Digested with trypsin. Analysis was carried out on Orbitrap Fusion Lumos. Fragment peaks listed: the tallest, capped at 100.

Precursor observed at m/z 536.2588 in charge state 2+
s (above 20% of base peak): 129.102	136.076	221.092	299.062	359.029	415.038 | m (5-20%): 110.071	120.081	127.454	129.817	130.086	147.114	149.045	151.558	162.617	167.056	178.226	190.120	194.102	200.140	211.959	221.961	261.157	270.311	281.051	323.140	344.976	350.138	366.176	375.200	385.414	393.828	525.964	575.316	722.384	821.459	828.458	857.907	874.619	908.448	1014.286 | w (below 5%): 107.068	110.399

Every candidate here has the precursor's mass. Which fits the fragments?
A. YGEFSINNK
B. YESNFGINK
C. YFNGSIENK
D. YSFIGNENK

Choice A (YGEFSINNK). A count of matched b and y ions gives 8 for A, 3 for B, 3 for C and 3 for D.

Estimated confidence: 0.99
Fragment ions: imm. F at 120.08; y_1-H2O+ at 129.10; y_1-NH3+ at 130.09; imm. Y at 136.08; y_1+ at 147.11; b_2+ at 221.09; y_2+ at 261.16; b_3+ at 350.14; y_3+ at 375.20; y_5+ at 575.32; y_6+ at 722.38; y_8+ at 908.45